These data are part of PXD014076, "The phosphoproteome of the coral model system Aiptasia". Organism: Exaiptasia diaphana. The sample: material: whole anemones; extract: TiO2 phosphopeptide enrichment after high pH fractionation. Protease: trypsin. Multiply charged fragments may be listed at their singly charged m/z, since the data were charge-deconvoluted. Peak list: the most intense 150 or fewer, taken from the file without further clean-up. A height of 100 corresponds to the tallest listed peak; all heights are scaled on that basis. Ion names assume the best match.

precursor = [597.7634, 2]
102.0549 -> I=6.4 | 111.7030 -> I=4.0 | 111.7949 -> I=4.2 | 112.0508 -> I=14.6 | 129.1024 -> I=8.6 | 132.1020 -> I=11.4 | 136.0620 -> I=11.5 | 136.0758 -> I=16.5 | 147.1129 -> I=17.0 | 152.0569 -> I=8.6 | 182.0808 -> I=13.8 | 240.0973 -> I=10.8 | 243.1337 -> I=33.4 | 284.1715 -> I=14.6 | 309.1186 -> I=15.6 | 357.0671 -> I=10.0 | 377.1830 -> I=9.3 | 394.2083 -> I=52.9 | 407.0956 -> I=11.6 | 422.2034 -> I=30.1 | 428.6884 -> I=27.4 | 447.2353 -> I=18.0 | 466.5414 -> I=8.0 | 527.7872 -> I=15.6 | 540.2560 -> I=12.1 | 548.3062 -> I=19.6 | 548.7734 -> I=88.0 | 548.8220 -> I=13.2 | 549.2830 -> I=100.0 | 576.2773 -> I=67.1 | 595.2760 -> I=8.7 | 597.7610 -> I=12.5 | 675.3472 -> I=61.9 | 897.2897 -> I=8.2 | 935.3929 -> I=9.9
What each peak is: imm. E at 102.0549 | y1-H2O at 129.1024 | imm. Y at 136.0758 | y1 at 147.1129 | b2 at 240.0973 | y2 at 284.1715 | b3-H3PO4 at 309.1186 | b3 at 407.0956 | b4-H3PO4 at 422.2034 | y3 at 447.2353 | precursor-H3PO4++ at 548.7734 | precursor-H3PO4++ M+1 at 549.2830 | y4 at 576.2773 | precursor++ at 597.7610 | y5 at 675.3472
Call: [Gln->pyro-Glu]-QQS[Phospho]LVEYHK
Match confidence: almost certain
Monoisotopic mass: 1193.5118 Da
Share of listed intensity explained: 62%
Cleavages seen: 7 of 8
From protein: LIM and SH3 domain protein 1 (A0A913XLJ9)
Location: 80-88
Neutral mass: 1193.512 Da
Order taken from the database: Q1-Q2